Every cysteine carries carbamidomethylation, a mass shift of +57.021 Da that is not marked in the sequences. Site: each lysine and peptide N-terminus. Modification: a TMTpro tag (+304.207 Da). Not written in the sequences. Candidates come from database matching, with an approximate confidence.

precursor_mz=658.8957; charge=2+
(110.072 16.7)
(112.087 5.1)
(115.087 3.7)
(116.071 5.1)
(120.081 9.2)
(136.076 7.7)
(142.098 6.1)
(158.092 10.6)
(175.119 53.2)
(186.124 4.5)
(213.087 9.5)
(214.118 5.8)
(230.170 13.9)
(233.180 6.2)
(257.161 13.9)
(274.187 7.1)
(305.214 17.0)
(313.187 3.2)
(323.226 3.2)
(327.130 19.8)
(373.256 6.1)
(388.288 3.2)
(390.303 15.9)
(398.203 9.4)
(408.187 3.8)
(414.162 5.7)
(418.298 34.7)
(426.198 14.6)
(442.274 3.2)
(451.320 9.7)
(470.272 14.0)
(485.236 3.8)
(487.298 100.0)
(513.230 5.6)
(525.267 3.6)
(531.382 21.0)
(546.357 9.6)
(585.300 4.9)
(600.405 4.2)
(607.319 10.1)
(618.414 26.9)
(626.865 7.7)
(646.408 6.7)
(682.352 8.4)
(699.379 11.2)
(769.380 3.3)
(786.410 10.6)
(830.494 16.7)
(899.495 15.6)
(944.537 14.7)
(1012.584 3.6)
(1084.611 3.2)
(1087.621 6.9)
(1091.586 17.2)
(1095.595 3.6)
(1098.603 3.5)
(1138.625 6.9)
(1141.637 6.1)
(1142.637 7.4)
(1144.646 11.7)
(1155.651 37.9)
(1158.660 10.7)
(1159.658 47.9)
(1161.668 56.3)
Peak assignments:
imm(R-NH3) 112.087
y1-NH3 158.092
y1 175.119
int NV-CO 186.124
int PD 213.087
int NV 214.118
y2-NH3 257.161
y2 274.187
intact tag 305.214
int NVV 313.187
int PDN 327.130
y3 373.256
a1 390.303
int SPDN 414.162
b1 418.298
int PDNV 426.198
y4-NH3 470.272
y4 487.298
int PDNVV 525.267
b2 531.382
y5-NH3 585.300
b3-H2O 600.405
b3 618.414
y6-NH3 682.352
y6 699.379
y7-NH3 769.380
y7 786.410
b5 830.494
y8 899.495
b6 944.537
ID: LLSPDNVVR
How sure: secure
Lower-ranked matches: none
Modified residues: only the fixed ones
Molecular formula: C52[13C]7H102N14[15N]2O17
Intensity explained: 57%
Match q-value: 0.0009
Organism: Homo sapiens
Observed mass: 1315.777 Da

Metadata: Organism of origin: Homo sapiens. Sample conditions: strain: PC3; fraction: 12. Enzyme: trypsin. Tandem mass spectra were obtained on Q Exactive by means of HCD fragmentation.